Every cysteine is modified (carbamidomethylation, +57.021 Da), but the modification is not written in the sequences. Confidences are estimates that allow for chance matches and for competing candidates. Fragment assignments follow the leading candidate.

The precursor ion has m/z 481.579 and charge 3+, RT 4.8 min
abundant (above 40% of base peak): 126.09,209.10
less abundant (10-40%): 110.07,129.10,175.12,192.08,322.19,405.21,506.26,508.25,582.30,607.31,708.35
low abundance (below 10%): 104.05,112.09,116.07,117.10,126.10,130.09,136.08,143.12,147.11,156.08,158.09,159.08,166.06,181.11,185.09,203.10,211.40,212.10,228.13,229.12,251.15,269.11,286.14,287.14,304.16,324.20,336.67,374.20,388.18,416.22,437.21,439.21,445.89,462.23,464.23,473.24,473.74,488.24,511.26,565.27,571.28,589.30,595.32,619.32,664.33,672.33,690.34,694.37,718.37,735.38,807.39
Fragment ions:
- 175.12: y1 +R
- 304.16: y2 +E
- 405.21: y3 +T
- 506.26: y4 +T
- 607.31: y5 +T
- 708.35: y6 +T
- 209.10: b2 +AH
- 322.19: b3 +I
- 437.21: b4 +D
- 508.25: b5 +A
- 565.27: b6 +G
- 735.38: b7 +K(+42.01)
- 158.09: y1-NH3
- 287.14: y2-NH3
- 388.18: y3-NH3
- 488.24: y4-H2O
- 589.30: y5-H2O
- 690.34: y6-H2O
- 181.11: a2
- 185.09: internal TT-H2O
- 203.10: internal TT
- 228.13: internal GK(+42.01)
- 229.12: internal ID
- 251.15: internal HI
- 110.07: Imm-H
- 112.09: Imm-R-NH3
- 126.09: Imm-K(ac)-NH3
- 143.12: Imm-K(ac)
Interpretation: AHIDAGK(+42.01)TTTTER
Chance of being right: 0.99
Formula: C59H99N19O23
Calculated monoisotopic mass: 1441.7161 Da
Matched intensity: 68%
Bond coverage: 11 of 12
Source protein: Elongation factor G 1 (fusA, P40173)
Protein positions: 18-30
Order not shown by the fragments: A1-H2

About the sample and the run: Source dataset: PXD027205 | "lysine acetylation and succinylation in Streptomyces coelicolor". Species: Streptomyces coelicolor. Sample conditions: strain: M145; material: mycelium cells; medium: TSB with 50 mM glucose; time: log phase, 2 days. The sample was digested using trypsin. These are HCD spectra acquired on Q Exactive HF-X.